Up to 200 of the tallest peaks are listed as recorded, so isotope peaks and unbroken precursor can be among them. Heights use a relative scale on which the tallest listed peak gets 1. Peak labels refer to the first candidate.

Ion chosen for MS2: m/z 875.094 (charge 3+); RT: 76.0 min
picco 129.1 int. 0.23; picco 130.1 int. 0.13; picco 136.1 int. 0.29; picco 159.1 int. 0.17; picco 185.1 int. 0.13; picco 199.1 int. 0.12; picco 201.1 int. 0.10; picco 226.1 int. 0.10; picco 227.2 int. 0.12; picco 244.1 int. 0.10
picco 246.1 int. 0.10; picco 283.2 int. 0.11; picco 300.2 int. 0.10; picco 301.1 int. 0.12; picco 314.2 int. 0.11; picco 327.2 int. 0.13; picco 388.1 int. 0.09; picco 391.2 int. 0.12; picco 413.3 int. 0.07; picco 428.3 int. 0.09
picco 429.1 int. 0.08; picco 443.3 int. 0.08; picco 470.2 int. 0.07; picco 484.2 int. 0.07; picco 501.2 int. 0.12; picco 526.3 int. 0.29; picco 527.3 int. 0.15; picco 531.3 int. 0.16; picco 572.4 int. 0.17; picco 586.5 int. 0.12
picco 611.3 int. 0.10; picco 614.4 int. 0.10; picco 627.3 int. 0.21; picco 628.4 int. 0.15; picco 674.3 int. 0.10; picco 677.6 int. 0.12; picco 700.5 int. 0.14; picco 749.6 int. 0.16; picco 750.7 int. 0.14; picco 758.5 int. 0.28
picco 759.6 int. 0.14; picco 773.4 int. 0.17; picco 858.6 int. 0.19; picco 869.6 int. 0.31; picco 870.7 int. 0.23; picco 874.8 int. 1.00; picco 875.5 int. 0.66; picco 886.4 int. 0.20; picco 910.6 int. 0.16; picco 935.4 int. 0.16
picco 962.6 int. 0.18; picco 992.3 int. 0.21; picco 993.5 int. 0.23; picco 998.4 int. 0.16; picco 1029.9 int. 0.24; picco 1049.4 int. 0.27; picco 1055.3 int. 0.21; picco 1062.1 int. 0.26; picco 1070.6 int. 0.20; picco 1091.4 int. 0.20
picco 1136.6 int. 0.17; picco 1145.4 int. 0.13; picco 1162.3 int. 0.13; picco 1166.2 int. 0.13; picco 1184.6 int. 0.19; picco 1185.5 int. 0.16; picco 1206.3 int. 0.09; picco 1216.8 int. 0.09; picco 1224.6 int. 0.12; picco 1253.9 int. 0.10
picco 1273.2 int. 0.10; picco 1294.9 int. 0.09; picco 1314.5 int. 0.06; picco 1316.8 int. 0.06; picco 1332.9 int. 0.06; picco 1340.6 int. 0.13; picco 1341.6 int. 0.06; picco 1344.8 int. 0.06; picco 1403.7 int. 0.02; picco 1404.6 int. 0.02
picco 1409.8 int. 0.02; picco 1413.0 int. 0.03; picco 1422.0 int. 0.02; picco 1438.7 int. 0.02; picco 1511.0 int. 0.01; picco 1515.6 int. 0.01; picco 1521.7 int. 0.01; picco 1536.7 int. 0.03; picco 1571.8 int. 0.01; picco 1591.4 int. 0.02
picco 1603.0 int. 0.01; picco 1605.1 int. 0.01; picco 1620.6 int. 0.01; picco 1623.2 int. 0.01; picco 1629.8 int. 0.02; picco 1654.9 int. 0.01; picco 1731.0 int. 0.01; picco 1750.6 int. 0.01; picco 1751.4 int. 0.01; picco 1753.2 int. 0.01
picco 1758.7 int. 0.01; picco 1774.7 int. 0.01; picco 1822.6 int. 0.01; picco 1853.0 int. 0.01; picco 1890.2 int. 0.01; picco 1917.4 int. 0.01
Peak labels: 869.6 is b16(2+), 526.3 is y5, 136.1 is immonium Y, 758.5 is y7, 1049.4 is y9 or b19(2+), 129.1 is y1-H2O, 627.3 is y6, 886.4 is y8, 1184.6 is b11, 1136.6 is y10, 773.4 is b7, 1185.5 is b11+i, 759.6 is y7+i, 185.1 is a2, 327.2 is b3, 1340.6 is y12, 1162.3 is b21(2+), 301.1 is y3, 283.2 is y3-H2O, 314.2 is y6(2+), 244.1 is y2, 226.1 is y2-H2O, 1206.3 is y22(2+), 1341.6 is y12+i, 1536.7 is y14
Best candidate: VLNMTVDVQSPVCTSYQMTPQGPK, probability 98%
Mods: none
Elemental formula: C112H183N29O37S3
Matched intensity: 32%
Bonds covered: 13 of 23
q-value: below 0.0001
Protein match: Inner centromere protein (Incenp, Q9WU62)
Protein positions: 757-780
Species: Mus musculus
Observed mass: 2622.260 Da
Order taken from the database: V1-L2, M4-D7, V8-S10, C13-T14, S15-Y16, P20-Q21, P23-K24

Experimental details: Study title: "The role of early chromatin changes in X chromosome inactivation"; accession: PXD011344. The origin of the sample is Mus musculus. Conditions of this sample: strain: TX1072 female embryonic stem cell line or derived clone; material: embryonic stem cell nuclear extract; extract: anti-FLAG immunoprecipitation, on-bead digest. The protease used was trypsin. Fragment spectra were generated by HCD and measured on Orbitrap Fusion. Low-resolution MS/MS; allow 0.5 m/z on fragment masses.